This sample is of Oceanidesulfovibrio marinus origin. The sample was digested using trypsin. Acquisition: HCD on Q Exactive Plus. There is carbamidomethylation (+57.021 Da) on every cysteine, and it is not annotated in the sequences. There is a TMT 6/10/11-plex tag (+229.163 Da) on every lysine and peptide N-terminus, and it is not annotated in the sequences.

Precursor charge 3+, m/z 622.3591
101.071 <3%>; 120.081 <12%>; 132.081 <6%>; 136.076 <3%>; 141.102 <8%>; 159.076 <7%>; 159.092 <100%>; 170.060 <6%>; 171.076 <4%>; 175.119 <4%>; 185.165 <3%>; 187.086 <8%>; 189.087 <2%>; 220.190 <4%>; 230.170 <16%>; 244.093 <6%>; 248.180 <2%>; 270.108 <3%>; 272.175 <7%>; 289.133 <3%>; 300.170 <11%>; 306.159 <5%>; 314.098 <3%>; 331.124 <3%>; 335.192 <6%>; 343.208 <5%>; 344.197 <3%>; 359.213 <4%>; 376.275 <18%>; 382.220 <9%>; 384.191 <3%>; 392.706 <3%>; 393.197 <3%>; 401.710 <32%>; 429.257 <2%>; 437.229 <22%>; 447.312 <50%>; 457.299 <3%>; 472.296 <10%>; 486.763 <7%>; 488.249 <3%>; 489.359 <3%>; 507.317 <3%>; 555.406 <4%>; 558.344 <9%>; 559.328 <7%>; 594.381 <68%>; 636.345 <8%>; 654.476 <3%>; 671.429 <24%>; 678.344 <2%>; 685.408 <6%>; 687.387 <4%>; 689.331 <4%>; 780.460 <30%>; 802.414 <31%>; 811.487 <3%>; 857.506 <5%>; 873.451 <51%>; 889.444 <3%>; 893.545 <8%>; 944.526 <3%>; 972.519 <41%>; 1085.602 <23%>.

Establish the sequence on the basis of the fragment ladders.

The 3+ precursor at m/z 622.3591 corresponds to a neutral mass of 1864.055 Da.

Start at 19.018 (water plus a proton) and follow the y series from the C-terminus:
y2 447.312: +428.294 = maybe A + K(+229.16); order not shown
y3 594.381: +147.069 = F
y4 780.460: +186.079 = W
y5 893.545: +113.085 = L/I
From the last y ion to the whole peptide (MH+): 971.52 = a gap, not read here

b series, N-terminal residue first, counted from a proton (1.007):
b1 359.213: +358.206 = E with the terminal +229.16
b2 472.296: +113.083 = L/I
b3 559.328: +87.032 = S
b4 687.387: +128.059 = Q
b5 802.414: +115.027 = D
b6 873.451: +71.037 = A
b7 972.519: +99.068 = V
b8 1085.602: +113.083 = L/I

Sequence with mass gaps: ELSQDAVLWF<428.294>. Leu and Ile weigh the same, so both are written L.

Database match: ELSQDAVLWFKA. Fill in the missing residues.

K(+229.16)A weighs 428.295, for the gap of 428.294.
Peptide mass: 1864.050 Da (calculated).

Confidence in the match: secure, 99%
Fragment matches:
159.092	imm. W
594.381	y3
873.451	b6
447.312	y2
972.519	b7
802.414	b5
780.460	y4
1085.602	b8
230.170	intact tag
120.081	imm. F
300.170	int. LW
472.296	b2
382.220	y4-NH3(2+)
893.545	y5
559.328	b3
272.175	int. LW-CO
244.093	int. QD
687.387	b4
359.213	b1
944.526	a7
331.124	int. SQD
101.071	imm. Q